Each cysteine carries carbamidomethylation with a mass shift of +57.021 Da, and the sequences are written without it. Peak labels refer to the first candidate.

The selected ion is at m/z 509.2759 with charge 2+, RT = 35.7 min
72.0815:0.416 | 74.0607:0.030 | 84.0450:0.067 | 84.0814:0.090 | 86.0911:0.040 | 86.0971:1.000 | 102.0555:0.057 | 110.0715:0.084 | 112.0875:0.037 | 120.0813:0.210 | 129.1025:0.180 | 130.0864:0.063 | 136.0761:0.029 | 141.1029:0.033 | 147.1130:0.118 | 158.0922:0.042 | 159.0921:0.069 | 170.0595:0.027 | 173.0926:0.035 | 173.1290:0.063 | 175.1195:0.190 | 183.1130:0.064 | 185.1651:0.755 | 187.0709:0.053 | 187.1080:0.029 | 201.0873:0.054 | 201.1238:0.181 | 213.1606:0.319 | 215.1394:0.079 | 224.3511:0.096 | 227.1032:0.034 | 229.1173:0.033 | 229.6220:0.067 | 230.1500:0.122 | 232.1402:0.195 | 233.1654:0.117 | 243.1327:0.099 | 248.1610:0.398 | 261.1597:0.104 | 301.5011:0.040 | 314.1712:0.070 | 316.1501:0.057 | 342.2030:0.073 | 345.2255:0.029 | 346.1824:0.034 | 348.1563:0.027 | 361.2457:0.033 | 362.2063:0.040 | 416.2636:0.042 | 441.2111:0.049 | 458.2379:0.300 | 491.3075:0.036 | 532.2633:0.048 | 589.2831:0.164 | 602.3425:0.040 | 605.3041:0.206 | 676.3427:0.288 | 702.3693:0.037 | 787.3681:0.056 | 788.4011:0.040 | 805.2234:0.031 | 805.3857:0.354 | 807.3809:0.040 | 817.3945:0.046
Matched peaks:
y(1) 175.12
y(2) 232.14
y(4) 458.24
y(4)(2+) 229.62
y(5) 605.30
y(6) 676.34
y(7) 805.39
b(2) 213.16
b(3) 342.20
y(1)-NH3 158.09
y(4)-NH3 441.21
y(7)-H2O 787.37
a(2) 185.17
internal EA-CO 173.09
internal EG 187.07
internal EA 201.09
internal LE-CO 215.14
internal PE 227.10
internal LE 243.13
internal LEA 314.17
internal EAF 348.16
Imm-V 72.08
Imm-E-H2O 84.05
Imm-L/I 86.10
Imm-E 102.06
Imm-R-NH3 112.09
Imm-F 120.08
Matches: {"VLEAFPEGR": "99%"}
Mods: none
Mass error: +8.0 ppm
Share of listed intensity explained: 65%
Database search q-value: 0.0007
Protein: Phosphoenolpyruvate-protein phosphotransferase (ptsP, A0ABY6I2E0)
Measured neutral mass: 1016.537 Da

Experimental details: The sample material stems from Streptomyces peucetius subsp. caesius. The digest was prepared with trypsin. Instrument: Q Exactive HF; fragmentation: HCD.